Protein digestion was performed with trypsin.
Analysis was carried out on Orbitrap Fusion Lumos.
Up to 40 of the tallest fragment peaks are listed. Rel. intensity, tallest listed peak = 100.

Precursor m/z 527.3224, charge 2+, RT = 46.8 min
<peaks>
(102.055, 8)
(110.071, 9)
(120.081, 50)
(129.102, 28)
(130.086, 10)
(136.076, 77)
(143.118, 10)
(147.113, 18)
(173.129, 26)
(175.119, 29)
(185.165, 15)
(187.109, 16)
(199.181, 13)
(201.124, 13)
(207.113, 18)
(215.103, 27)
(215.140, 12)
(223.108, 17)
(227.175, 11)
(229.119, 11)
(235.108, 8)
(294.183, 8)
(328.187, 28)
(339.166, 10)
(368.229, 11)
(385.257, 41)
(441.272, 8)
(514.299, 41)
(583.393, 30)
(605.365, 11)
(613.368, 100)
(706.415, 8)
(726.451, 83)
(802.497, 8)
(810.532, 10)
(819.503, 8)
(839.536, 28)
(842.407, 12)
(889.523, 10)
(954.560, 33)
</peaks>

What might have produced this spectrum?
VDILVEPLR
Conf.: 0.99
Other candidates: nothing close

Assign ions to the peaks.
y1 = 175.119, y3 = 385.257, y4 = 514.299, y5 = 613.368, y6 = 726.451, y7 = 839.536, y8 = 954.560, b2 = 215.103, b3 = 328.187, b4 = 441.272, y3-NH3 = 368.229, a2 = 187.109, internal IL-CO = 199.181, internal DI-CO = 201.124, internal IL = 227.175, internal DI = 229.119, E immonium = 102.055

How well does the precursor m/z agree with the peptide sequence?
The calculated m/z is 527.3188, so the error is +6.9 ppm.

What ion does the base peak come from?
The peak at m/z 613.368 is y5: the last 5 residues (VEPLR), charge 1+.

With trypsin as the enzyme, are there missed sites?
Zero.

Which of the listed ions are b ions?
b2, b3 and b4.